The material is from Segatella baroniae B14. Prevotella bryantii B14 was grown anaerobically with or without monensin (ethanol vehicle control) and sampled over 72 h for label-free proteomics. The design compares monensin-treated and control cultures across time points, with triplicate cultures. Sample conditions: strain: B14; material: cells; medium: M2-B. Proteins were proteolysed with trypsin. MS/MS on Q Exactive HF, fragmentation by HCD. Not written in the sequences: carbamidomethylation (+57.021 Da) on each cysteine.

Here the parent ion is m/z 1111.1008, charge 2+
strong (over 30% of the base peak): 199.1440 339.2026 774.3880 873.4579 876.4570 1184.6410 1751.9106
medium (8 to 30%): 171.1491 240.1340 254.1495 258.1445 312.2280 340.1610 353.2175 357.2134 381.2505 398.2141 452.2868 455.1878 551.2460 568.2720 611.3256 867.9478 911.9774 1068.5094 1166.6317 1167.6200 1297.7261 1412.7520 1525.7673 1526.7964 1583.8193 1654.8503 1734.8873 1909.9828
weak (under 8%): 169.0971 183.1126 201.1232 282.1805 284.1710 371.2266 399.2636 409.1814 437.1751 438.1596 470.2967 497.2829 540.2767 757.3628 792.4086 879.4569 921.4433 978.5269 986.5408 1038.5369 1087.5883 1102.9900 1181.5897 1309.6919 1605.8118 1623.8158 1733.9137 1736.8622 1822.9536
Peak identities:
* 284.1710 = y2 +HK
* 398.2141 = y3 +N
* 497.2829 = y4 +V
* 611.3256 = y5 +N
* 774.3880 = y6 +Y
* 873.4579 = y7 +V
* 986.5408 = y8 +I
* 1087.5883 = y9 +T
* 1184.6410 = y10 +P
* 1297.7261 = y11 +L
* 1412.7520 = y12 +D
* 1526.7964 = y13 +N
* 1583.8193 = y14 +G
* 792.4086 = y14^2+
* 1654.8503 = y15 +A
* 1751.9106 = y16 +P
* 876.4570 = y16^2+
* 1822.9536 = y17 +A
* 911.9774 = y17^2+
* 1909.9828 = y18 +S
* 199.1440 = b2 +VV
* 312.2280 = b3 +I
* 399.2636 = b4 +S
* 470.2967 = b5 +A
* 757.3628 = y6-17
* 1166.6317 = y10-18
* 1167.6200 = y10-17
* 1734.8873 = y16-17
* 867.9478 = y16-17^2+
* 381.2505 = b4-18
* 452.2868 = b5-18
* 171.1491 = a2
* 169.0971 = int AP
* 183.1126 = int IS-18
* 201.1232 = int IS
* 240.1340 = int APA
* 340.1610 = int PAGN
* 371.2266 = int VISA
* 455.1878 = int PAGND
* 568.2720 = int PAGNDL
Sequences that fit:
1. VVISAPAGNDLPTIVYNVNHK - 99%
Formula: C100H161N27O30
Monoisotopic mass: 2220.1903 Da
Intensity explained: 78%
Cleavages seen: 18 of 20
Protein match: Glyceraldehyde-3-phosphate dehydrogenase (gap, D8DZJ1)
Residues: 123-143
Taxon: Segatella baroniae
Precursor neutral mass: 2220.187 Da
Order taken from the database: H20-K21